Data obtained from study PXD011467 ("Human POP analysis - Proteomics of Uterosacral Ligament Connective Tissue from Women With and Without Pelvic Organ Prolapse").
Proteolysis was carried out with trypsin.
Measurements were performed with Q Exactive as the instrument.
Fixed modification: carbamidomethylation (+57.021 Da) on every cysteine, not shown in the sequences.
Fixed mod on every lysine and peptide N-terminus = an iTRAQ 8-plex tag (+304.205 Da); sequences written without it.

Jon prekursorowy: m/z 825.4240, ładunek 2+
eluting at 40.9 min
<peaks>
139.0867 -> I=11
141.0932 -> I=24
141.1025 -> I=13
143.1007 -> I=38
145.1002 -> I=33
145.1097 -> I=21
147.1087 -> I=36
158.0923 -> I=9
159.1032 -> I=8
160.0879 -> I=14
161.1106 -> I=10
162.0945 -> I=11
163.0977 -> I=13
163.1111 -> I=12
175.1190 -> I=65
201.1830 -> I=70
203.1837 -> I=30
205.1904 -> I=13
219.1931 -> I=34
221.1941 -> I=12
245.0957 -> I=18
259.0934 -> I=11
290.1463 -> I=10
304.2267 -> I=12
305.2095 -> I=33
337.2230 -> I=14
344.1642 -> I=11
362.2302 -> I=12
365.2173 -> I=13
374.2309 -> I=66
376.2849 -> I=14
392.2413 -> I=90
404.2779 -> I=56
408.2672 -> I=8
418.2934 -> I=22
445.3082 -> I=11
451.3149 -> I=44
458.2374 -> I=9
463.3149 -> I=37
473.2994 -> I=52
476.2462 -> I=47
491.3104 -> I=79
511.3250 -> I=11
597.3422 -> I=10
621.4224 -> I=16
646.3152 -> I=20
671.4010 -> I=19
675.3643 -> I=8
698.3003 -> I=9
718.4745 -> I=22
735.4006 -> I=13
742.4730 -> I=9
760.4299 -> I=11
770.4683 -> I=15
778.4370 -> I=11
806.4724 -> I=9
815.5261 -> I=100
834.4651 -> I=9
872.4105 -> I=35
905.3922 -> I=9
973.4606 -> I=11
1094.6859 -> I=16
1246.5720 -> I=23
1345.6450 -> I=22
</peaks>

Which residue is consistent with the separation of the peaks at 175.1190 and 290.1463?
Measured gap 115.0273 versus residue mass 115.0269: a match to aspartate (D).

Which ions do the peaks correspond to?
mz,ion
175.1190,y1 +R
290.1463,y2 +D
476.2462,y4 +SV
872.4105,y8
973.4606,y9 +T
1246.5720,y11 +SW
404.2779,b1 +V
491.3104,b2 +S
778.4370,b4 +WT
158.0923,y1-NH3
458.2374,y4-H2O
473.2994,b2-H2O
760.4299,b4-H2O
376.2849,a1
463.3149,a2

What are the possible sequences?
VSWTPPSDSVDR, 99%
Probably mixed in: SVPM[+15.9949]VPPGIK (2+), giving y1 451.3149, y3 621.4224, y4 718.4745, b4 735.4006, y5 815.5261, b5 834.4651